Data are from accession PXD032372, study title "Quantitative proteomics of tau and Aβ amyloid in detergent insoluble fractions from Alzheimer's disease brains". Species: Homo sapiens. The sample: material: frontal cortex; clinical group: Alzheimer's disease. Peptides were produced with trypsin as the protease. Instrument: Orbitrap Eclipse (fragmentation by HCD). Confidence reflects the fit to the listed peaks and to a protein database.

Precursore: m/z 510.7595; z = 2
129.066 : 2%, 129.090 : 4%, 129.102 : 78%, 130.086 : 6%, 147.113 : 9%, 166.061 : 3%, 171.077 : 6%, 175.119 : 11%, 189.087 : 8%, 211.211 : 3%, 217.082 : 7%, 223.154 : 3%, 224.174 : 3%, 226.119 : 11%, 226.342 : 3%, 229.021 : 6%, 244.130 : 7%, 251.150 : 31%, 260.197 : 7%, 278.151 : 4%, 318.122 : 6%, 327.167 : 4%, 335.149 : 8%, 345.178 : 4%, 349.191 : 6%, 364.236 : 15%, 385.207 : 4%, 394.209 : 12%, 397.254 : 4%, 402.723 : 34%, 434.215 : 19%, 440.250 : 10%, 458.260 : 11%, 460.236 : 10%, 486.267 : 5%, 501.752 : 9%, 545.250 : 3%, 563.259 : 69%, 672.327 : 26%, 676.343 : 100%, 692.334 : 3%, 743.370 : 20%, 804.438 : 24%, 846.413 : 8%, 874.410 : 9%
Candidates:
* TDKLEVC(cam)R [0.99]
Modified residues: carbamidomethylation on C7; Chemical formula: C41H73N13O15S; Precursor mass error: -2.5 ppm; Bond coverage: 7 of 7; Protein match: Muscleblind-like protein 2 (MBNL2, Q5VZF2); Residues: 176-183; Taxon: Homo sapiens; Neutral mass: 1019.504 Da; Order not shown by the fragments: none
Fragment assignments:
y5	676.34
y4	563.26
y6^2	402.72
y6	804.44
y3	434.22
y6-NH3^2	394.21
b4	458.26
y1	175.12
y7^2	460.24
b4-H2O	440.25
p-H2O^2	501.75
y2	335.15
a2	189.09
b2	217.08
internal DK	244.13
y2-NH3	318.12
b3-H2O	327.17
b3	345.18
y4-H2O	545.25